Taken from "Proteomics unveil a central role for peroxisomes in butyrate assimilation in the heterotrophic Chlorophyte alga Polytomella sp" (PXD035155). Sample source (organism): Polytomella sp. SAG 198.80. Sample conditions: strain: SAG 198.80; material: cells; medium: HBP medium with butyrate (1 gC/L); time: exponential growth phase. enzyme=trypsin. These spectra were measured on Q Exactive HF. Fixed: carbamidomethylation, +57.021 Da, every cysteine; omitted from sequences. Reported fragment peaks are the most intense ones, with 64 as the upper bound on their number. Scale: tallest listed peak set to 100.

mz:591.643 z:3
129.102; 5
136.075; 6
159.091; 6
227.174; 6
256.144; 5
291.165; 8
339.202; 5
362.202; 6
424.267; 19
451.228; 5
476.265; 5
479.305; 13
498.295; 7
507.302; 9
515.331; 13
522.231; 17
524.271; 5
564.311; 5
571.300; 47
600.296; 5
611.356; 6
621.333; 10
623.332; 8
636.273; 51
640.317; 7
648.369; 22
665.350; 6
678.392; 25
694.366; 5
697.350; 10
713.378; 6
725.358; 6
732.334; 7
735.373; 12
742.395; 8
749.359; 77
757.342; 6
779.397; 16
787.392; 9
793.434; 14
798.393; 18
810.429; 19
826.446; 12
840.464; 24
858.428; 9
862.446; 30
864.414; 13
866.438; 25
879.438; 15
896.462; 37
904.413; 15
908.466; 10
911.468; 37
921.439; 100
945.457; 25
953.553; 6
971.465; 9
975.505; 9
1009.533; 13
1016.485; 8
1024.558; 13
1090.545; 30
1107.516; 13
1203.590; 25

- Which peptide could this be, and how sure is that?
    TPAGDKLDLILNCASGK [99%]

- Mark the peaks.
  129.10 → y1-H2O
291.17 → y3
362.20 → y4
522.23 → y5
636.27 → y6
665.35 → b7-H2O
697.35 → b13-H2O++
732.33 → y7-NH3
749.36 → y7
779.40 → y15-NH3++
798.39 → b8
862.45 → y8
911.47 → b9
1024.56 → b10
1090.55 → y10

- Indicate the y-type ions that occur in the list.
  y3, y4, y5, y6, y7, y8 and y10.

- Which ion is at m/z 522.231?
  Identity of m/z 522.231: y5 - the last 5 residues (CASGK), charge 1+.

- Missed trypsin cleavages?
  No cut occurred after K6, so the count is 1.

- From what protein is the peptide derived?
  Enoyl reductase (ER) domain-containing protein (PPAR00522_LOCUS15430, A0A7S0VAU5, Polytomella parva), residues 307 to 323.